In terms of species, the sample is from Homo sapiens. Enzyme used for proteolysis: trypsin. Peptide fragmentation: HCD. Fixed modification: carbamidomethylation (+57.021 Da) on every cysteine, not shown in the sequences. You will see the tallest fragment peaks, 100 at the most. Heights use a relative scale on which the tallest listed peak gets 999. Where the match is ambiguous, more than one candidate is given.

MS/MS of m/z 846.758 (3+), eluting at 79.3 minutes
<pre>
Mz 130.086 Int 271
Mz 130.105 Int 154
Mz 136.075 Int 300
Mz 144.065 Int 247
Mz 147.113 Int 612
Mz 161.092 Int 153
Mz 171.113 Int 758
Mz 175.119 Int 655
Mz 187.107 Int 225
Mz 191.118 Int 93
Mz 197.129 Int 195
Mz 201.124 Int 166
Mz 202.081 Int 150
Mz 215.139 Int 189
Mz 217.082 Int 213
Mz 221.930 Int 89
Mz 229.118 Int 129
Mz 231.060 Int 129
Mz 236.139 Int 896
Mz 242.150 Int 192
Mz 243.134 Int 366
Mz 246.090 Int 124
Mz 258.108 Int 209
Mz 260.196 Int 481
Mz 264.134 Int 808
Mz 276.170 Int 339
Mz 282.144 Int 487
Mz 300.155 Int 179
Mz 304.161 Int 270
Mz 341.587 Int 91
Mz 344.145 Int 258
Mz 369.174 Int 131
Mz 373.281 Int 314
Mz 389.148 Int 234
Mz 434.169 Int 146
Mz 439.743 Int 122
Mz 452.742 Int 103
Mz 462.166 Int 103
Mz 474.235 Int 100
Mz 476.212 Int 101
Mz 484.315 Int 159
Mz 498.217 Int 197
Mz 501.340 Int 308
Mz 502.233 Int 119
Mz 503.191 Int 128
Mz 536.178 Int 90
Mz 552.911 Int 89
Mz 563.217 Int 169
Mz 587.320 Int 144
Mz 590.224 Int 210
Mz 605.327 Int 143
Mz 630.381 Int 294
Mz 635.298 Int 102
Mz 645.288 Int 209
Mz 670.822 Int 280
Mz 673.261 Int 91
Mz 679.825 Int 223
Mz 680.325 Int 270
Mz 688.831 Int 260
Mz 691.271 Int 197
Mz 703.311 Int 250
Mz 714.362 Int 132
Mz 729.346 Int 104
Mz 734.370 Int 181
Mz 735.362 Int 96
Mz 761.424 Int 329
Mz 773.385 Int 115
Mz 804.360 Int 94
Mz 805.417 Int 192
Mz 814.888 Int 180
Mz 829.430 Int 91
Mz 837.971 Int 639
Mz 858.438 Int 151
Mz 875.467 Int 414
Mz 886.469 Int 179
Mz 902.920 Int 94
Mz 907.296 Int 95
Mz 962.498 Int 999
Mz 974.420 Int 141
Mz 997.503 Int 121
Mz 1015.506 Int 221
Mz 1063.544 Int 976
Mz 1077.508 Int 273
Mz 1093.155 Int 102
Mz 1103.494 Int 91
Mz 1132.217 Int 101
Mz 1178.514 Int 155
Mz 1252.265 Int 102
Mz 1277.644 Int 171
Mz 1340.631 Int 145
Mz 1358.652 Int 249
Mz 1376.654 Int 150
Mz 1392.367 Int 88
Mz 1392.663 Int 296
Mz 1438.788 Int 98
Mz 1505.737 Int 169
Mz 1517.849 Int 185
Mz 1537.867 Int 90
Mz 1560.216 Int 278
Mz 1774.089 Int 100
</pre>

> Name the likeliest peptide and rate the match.
#1 [+42.0106]-EKSEFKLELDDVTSNMEQIIK: 99%

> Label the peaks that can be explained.
y1 = 147.113, y2 = 260.196, y3 = 373.281, y4 = 501.340, y5 = 630.381, y6 = 761.424, y7 = 875.467, y8 = 962.498, y9 = 1063.544, y11 = 1277.644, y12 = 1392.663, y13 = 1505.737, b2 = 300.155, b7²⁺ = 452.742, b11 = 1376.654, b11²⁺ = 688.831, y1-NH3 = 130.086, y4-NH3 = 484.315, y7-NH3 = 858.438, b2-H2O = 282.144, b3-H2O = 369.174, b4-H2O = 498.217, b5-H2O = 645.288, b6-H2O = 773.385, b7-H2O = 886.469, b8-H2O = 1015.506, b11-H2O = 1358.652, b11-H2O²⁺ = 679.825, b11-NH3²⁺ = 680.325, a1 = 144.065, LDD internal = 344.145, MEQ internal = 389.148, TSNM internal = 434.169, SNME internal = 462.166, MEQI internal = 502.233, NMEQ internal = 503.191

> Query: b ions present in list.
b2, b7 and b11.

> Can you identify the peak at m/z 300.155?
m/z 300.155: b2, the first 2 residues (EK), charge 1+.

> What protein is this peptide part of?
Myosin-6 (MYH6, P13533), residues 1222 to 1242 (other genes whose proteins hold it: 1).